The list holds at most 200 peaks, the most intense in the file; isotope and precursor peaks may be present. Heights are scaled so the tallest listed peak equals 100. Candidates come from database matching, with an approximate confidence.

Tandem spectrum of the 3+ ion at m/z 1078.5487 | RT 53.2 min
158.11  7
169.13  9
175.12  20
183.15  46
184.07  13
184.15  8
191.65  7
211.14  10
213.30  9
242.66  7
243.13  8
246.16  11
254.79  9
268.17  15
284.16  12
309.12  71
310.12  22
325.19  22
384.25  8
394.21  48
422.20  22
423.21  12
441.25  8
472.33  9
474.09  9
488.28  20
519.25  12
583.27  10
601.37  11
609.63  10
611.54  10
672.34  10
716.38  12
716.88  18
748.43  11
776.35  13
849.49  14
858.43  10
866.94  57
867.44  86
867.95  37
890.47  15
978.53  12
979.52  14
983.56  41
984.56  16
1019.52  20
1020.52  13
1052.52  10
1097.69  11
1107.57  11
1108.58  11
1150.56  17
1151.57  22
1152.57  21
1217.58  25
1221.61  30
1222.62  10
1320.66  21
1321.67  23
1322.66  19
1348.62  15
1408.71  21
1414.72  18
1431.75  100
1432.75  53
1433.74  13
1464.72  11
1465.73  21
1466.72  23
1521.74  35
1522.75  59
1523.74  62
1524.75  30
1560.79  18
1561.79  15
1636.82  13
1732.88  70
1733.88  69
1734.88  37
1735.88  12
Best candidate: TSLLDN[+0.9840]MIGVGDMVLLEPLNEETFINNLK
Posterior probability: 0.80
Explained peaks: y12 (1431.75), y12 M+1 (1432.75), y10 (1221.61), b12 (1217.58), y26++ (1466.72), int. PLN (325.19), y4 (488.28), y12++ M+1 (716.88), y12-NH3 (1414.72), b13 (1348.62), y7 (849.49), b7 (776.35), y12 M+2 (1433.74), b3-H2O (284.16), y12++ (716.38), y8 (978.53), y5 (601.37), y9 (1107.57), y6 (748.43), y9 M+1 (1108.58), y10 M+1 (1222.62), int. PLNEE (583.27)

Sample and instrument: Organism(s): Homo sapiens. The sample: material: gel band of OGT protein; extract: SDS-PAGE in-gel trypsin digest. Digestion protease: trypsin. Mass spectrometer Orbitrap Fusion Lumos, fragmentation HCD.